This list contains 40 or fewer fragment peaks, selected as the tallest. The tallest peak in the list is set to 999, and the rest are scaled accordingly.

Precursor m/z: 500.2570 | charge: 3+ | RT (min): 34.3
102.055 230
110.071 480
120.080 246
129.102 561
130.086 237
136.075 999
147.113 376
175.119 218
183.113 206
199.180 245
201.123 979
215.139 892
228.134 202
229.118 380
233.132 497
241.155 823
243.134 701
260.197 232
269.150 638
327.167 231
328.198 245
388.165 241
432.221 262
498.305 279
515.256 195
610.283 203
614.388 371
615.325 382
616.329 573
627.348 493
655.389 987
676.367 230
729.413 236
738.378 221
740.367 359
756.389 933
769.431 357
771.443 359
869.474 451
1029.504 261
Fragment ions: y1 +K 147.113, y2 +L 260.197, y4 +TH 498.305, y5 +E 627.348, y6 +E 756.389, y7 +L 869.474, y8 +C(+57.02) 1029.504, y8(2+) 515.256, b2 +LE 243.134, y1-18 129.102, y1-17 130.086, y6-18 738.378, a2 215.139, internal LNC(+57.02) 388.165, immonium E 102.055, immonium H 110.071
Best candidate: LELNC(+57.02)LEETHLK - very strong
Mods: carbamidomethylation on C5
Elemental formula: C64H107N17O22S
Calculated monoisotopic mass: 1497.7497 Da
Error: -0.4 ppm
Cleavages seen: 8 of 11
Neutral mass: 1497.749 Da

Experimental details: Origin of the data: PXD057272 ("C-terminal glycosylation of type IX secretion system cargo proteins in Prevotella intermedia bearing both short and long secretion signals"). Origin (species): Prevotella intermedia ATCC 25611 = DSM 20706. The sample: strain: ATCC 25611; medium: brain-heart infusion and tryptic soy broth with hemin, vitamin K and cysteine; time: 24 h growth. Proteins were proteolysed with trypsin. The instrument in this experiment was Orbitrap Fusion Lumos.